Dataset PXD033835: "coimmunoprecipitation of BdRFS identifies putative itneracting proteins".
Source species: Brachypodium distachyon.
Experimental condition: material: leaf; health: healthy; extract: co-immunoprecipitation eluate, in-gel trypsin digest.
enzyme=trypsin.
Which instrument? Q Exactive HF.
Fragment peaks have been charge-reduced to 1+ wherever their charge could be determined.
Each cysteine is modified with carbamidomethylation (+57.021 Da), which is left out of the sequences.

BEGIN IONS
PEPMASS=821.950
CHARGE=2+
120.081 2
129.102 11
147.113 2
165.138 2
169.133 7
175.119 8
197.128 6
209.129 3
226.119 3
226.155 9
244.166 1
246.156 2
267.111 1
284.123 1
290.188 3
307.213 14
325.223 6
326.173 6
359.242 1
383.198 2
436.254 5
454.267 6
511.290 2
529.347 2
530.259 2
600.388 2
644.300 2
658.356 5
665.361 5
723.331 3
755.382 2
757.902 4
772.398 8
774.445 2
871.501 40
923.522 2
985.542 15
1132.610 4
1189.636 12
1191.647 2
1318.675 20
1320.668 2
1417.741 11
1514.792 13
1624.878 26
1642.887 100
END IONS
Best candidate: KPVEGFNPSSAGLLAR 99%
Modifications: none
Molecular formula: C73H119N21O22
Matched intensity: 83%
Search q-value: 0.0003
From protein: Glucose-6-phosphate isomerase (LOC100821500, I1HMC6)
Protein's organism: Brachypodium distachyon
Observed mass: 1641.885 Da
What each peak is:
175.119  y1
246.156  y2
359.242  y3
529.347  y5
600.388  y6
774.445  y8
871.501  y9
436.254  y9 2+
985.542  y10
1132.610  y11
1189.636  y12
1318.675  y13
1417.741  y14
1514.792  y15
757.902  y15 2+
226.155  b2
325.223  b3
454.267  b4
511.290  b5
658.356  b6
772.398  b7
209.129  b2-NH3
307.213  b3-H2O
1642.887  prec
169.133  int. PV-CO
197.128  int. PV
326.173  int. PVE
530.259  int. PVEGF
644.300  int. PVEGFN
120.081  F immonium